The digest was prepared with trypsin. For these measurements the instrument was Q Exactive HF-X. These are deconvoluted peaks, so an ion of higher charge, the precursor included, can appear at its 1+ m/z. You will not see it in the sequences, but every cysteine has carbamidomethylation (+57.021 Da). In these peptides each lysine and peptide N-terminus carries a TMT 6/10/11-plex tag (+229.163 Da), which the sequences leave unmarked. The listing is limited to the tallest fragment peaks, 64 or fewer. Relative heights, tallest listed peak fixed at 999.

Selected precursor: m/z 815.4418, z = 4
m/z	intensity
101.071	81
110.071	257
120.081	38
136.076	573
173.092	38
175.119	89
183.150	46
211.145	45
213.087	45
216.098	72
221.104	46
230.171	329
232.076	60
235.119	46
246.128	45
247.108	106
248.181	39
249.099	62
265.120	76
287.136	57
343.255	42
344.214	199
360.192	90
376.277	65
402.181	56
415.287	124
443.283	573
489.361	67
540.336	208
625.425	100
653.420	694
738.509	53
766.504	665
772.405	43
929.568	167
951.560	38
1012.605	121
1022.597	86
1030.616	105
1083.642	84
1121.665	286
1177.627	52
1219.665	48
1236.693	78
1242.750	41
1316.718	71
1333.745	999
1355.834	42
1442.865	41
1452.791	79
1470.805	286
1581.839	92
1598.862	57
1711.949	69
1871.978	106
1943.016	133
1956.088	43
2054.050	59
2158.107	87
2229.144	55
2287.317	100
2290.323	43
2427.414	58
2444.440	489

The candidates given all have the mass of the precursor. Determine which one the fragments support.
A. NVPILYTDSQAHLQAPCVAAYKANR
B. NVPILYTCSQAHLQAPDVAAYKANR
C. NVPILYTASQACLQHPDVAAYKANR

NVPILYTASQACLQHPDVAAYKANR, labeled C. Series b and y, matched ions: 13 for A, 15 for B and 20 for C.

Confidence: secure, 99%
Labelled peaks: immonium Q (101.07), immonium H (110.07), immonium Y (136.08), internal TA (173.09), y1 (175.12), internal PI-CO (183.15), internal PI (211.15), internal PD (213.09), internal SQ (216.10), whole tag (230.17), internal AC (232.08), internal HP (235.12), internal YT-H2O (247.11), internal YT (265.12), internal ASQ (287.14), b1 (344.21), internal CLQ (402.18), a2 (415.29), b2 (443.28), b3 (540.34), a4 (625.43), b4 (653.42), a5 (738.51), b5 (766.50), b6 (929.57), y6 (951.56), b7-H2O (1012.61), y7 (1022.60), b7 (1030.62), b8-H2O (1083.64), y8 (1121.67), y9-NH3 (1219.67), y9 (1236.69), y10 (1333.75), y11-H2O (1452.79), y11 (1470.81), y12-NH3 (1581.84), y12 (1598.86), y13 (1711.95), y14 (1871.98), y15 (1943.02), y16-NH3 (2054.05), y17 (2158.11), y18 (2229.14)